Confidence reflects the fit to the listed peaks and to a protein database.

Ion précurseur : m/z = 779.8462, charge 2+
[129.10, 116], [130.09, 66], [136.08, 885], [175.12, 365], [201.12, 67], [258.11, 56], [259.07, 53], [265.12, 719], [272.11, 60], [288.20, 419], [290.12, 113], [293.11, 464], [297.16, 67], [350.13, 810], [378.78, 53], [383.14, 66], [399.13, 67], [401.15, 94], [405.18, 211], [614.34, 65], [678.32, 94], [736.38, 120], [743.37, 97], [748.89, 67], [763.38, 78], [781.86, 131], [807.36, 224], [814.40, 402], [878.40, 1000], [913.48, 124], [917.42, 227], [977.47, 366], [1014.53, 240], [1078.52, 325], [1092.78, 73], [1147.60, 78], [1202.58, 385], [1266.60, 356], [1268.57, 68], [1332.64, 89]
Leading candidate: YEGMTVAEM[+15.9949]QDLR (99%)
Mods: oxidation on M9; Chemical formula: C64H103N17O24S2; Theoretical neutral mass: 1557.6803 Da; Precursor error: -1.6 ppm; Matched intensity: 72%; Cleavages seen: 9 of 12; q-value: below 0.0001; Protein match: Large ribosomal subunit protein uL10 (rplJ, A1B013); Protein positions: 28-40
Fragment ions:
136.08  imm Y
175.12  y1
201.12  int. TV
265.12  a2
272.11  int. GMT-H2O
288.20  y2
290.12  int. GMT
293.11  b2
350.13  b3
678.32  y5
743.37  y6-CH4SO
807.36  y6
878.40  y7
913.48  y8-CH4SO
977.47  y8
1014.53  y9-CH4SO
1078.52  y9
1202.58  y11-CH4SO

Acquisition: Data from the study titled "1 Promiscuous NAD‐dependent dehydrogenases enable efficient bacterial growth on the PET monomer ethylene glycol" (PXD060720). Sample: Paracoccus denitrificans SD1. Experimental condition: material: cells. Digestion was done with trypsin. Spectra were acquired by HCD fragmentation; the instrument was Orbitrap Exploris 480.